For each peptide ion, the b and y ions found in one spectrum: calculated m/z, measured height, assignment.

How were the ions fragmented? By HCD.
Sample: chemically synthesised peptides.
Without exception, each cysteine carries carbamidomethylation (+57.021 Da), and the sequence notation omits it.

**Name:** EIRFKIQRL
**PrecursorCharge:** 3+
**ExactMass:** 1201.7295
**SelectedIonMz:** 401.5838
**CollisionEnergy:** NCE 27
Product m/z norm. int.  annotation
804.509     1           y6
787.482     1           b6
674.398     20          b5
546.303     4           b4
537.351     19          y8++
536.325     7           b8++
529.346     53          y4
480.809     30          y7++
458.274     1           b7++
416.262     100         y3
402.758     5           y6++
399.235     14          b3
394.245     13          b6++
337.703     1           b5++
329.224     3           y5++
288.203     6           y2
265.176     17          y4++
243.134     1           b2
208.634     2           y3++
200.121     1           b3++
132.102     2           y1
//

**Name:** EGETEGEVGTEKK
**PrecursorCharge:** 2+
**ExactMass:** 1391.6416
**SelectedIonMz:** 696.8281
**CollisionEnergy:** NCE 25
Product m/z norm. int.  annotation
1118.448    13          b11
1077.542    58          y10
976.495     48          y9
847.452     100         y8
831.337     9           b8
790.430     13          y7
661.388     37          y6
632.307     58          y12++
603.796     20          y11++
562.320     57          y5
539.275     43          y10++
417.162     8           b4
316.114     10          b3
275.208     33          y2
187.071     6           b2
147.113     10          y1
//

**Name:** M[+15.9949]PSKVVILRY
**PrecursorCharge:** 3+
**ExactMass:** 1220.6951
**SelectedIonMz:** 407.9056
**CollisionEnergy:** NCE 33
Product m/z norm. int.  annotation
977.614     8           y8
890.582     4           y7
762.487     21          y6
663.419     46          y5
658.359     4           b6
564.350     100         y4
559.291     7           b5
537.837     4           y9++
460.222     7           b4
451.266     96          y3
338.182     22          y2
332.213     7           y5++
245.095     3           b2
182.081     26          y1
//

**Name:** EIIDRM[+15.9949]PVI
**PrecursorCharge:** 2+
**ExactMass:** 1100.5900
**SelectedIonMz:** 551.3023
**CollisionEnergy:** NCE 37
Product m/z norm. int.  annotation
859.471     100         y7
774.381     60          b6
746.387     66          y6
627.346     46          b5
328.223     22          y3
243.134     81          b2
132.102     44          y1
//

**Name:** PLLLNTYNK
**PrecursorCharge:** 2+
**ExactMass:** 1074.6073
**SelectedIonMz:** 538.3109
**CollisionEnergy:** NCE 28
Product m/z norm. int.  annotation
978.562     28          y8
929.509     3           b8
865.478     100         y7
752.394     48          y6
652.403     3           b6
639.310     29          y5
525.267     7           y4
437.312     8           b4
324.228     38          b3
211.144     90          b2
147.113     14          y1
//

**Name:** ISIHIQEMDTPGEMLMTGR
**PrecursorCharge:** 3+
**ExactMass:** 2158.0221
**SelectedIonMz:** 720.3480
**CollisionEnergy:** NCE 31
Product m/z norm. int.  annotation
1207.545    4           y11
1168.567    25          b10
1092.518    7           y10
1067.519    38          b9
1023.476    3           y18++
991.470     93          y9
952.492     19          b8
894.417     66          y8
837.396     26          y7
821.452     37          b7
726.345     4           b13++
708.353     67          y6
692.409     19          b6
584.787     11          b10++
577.313     63          y5
564.350     27          b5
546.762     8           y10++
534.263     10          b9++
496.239     100         y9++
464.229     66          y4
451.266     33          b4
411.229     9           b7++
333.188     30          y3
232.140     11          y2
201.123     10          b2
175.119     15          y1
//

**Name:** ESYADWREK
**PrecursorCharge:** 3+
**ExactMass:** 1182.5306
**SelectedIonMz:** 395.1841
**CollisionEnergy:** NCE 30
Product m/z norm. int.  annotation
804.400     33          y6
733.363     53          y5
618.336     75          y4
527.751     7           y8++
484.235     25          y7++
432.257     21          y3
402.704     100         y6++
367.185     49          y5++
309.672     80          y4++
276.155     1           y2
217.082     2           b2
216.632     1           y3++
147.113     22          y1
//

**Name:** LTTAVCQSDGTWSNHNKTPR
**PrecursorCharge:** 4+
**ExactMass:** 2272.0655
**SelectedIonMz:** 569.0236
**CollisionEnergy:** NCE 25
Product m/z norm. int.  annotation
979.450     6           y17++
943.932     12          y16++
894.398     28          y15++
814.382     34          y14++
750.353     100         y13++
720.668     15          y19+++
706.837     87          y12++
700.325     5           b19+++
686.985     62          y18+++
653.303     12          y17+++
649.323     91          y11++
646.323     6           b6
629.624     43          y16+++
620.813     19          y10++
596.601     51          y15+++
570.289     58          y9++
500.571     9           y13+++
486.292     30          b5
477.249     17          y8++
471.560     7           y12+++
433.733     4           y7++
433.218     11          y11+++
414.211     3           y10+++
387.224     18          b4
380.528     6           y9+++
215.139     55          b2
//

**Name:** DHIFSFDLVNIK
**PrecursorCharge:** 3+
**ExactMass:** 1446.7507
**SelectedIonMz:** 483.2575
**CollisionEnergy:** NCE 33
Product m/z norm. int.  annotation
862.373     25          b7
848.488     4           y7
747.346     4           b6
701.419     56          y6
600.278     36          b5
586.392     45          y5
513.246     33          b4
473.308     82          y4
374.240     48          y3
366.177     97          b3
293.700     6           y5++
260.197     27          y2
253.093     100         b2
147.113     28          y1
//

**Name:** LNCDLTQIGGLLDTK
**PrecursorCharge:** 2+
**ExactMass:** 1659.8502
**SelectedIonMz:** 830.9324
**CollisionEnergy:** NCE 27
Product m/z norm. int.  annotation
1433.730    18          y13
1413.704    2           b13
1273.700    23          y12
1185.593    4           b11
1158.673    19          y11
1072.509    2           b10
1045.589    65          y10
1015.488    2           b9
958.466     14          b8
944.541     31          y9
845.382     14          b7
816.483     42          y8
774.390     4           y14++
717.369     12          y13++
703.398     100         y7
646.377     17          y6
616.276     13          b5
589.356     5           y5
503.192     31          b4
476.271     20          y4
388.165     15          b3
363.187     31          y3
248.160     30          y2
228.134     27          b2
147.113     7           y1
//

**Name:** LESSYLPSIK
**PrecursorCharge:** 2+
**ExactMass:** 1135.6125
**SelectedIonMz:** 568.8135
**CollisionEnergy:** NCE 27
Product m/z norm. int.  annotation
1023.536    12          y9
990.514     1           b9
894.493     100         y8
807.461     13          y7
720.429     12          y6
693.345     1           b6
580.261     1           b5
557.366     11          y5
512.271     1           y9++
447.750     1           y8++
444.282     33          y4
417.198     1           b4
404.234     1           y7++
360.718     1           y6++
347.229     1           y3
330.166     6           b3
260.197     1           y2
243.134     61          b2
147.113     2           y1
//

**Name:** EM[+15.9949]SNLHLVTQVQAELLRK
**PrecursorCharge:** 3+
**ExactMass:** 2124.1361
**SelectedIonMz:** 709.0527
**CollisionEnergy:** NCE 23
Product m/z norm. int.  annotation
1268.630    6           b11
956.589     18          y8
940.456     17          b8
925.036     87          y16++
881.520     17          y15++
857.520     63          y7
824.499     36          y14++
767.957     100         y13++
734.367     21          b13++
729.462     74          y6
698.848     18          b12++
658.425     29          y5
642.885     22          y11++
634.819     25          b11++
593.351     24          y10++
585.285     21          b10++
542.827     8           y9++
529.382     18          y4
478.798     16          y8++
478.160     8           b4
470.731     6           b8++
429.264     19          y7++
303.214     4           y2
277.085     29          b2
147.113     31          y1
//

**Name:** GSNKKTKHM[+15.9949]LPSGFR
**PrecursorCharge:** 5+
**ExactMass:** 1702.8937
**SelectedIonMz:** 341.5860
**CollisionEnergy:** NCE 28
Product m/z norm. int.  annotation
571.311     14          b10++
563.294     5           y5
514.769     12          b9++
466.241     20          y4
441.251     9           b8++
413.561     9           b11+++
381.210     56          b10+++
379.209     100         y3
343.515     8           b9+++
322.187     72          y2
190.108     3           y3++
175.119     64          y1
161.597     9           y2++
145.061     4           b2
//